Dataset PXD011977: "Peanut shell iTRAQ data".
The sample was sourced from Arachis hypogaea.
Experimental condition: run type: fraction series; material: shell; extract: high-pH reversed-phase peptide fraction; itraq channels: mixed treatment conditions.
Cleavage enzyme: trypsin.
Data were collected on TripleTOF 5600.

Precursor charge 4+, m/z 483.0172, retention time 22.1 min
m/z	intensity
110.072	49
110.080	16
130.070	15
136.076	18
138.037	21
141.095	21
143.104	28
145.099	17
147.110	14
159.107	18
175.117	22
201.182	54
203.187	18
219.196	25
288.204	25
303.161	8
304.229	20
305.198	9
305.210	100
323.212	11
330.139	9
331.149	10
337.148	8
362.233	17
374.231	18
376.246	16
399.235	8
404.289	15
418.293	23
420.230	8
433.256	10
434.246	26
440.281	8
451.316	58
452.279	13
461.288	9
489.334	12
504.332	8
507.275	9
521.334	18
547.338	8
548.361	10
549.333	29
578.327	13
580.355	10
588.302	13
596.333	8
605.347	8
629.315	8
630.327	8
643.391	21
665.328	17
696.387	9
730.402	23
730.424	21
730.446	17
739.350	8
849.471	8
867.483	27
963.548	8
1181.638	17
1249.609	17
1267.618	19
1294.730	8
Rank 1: (+304.21)-PFIEDGVHSQNLIR
Confidence: highly likely, 90%
Could also be: nothing close
PTMs: an iTRAQ 8-plex tag on the N-terminus; Molecular formula: C79[13C]7H137N24[15N]O25; Calculated monoisotopic mass: 1928.0423 Da; Mass error: -1.3 ppm; Share of listed intensity explained: 24%; Bond coverage: 6 of 13; Residues whose order the peaks leave open: P1-F2, I3-V7, Q10-L12
Ions assigned: 110.072 -> Imm-H; 175.117 -> y1; 288.204 -> y2; 330.139 -> internal SQN; 434.246 -> y7 2+; 521.334 -> a2; 549.333 -> b2; 643.391 -> y5; 730.424 -> y6; 849.471 -> y7-H2O; 867.483 -> y7; 1181.638 -> b8-H2O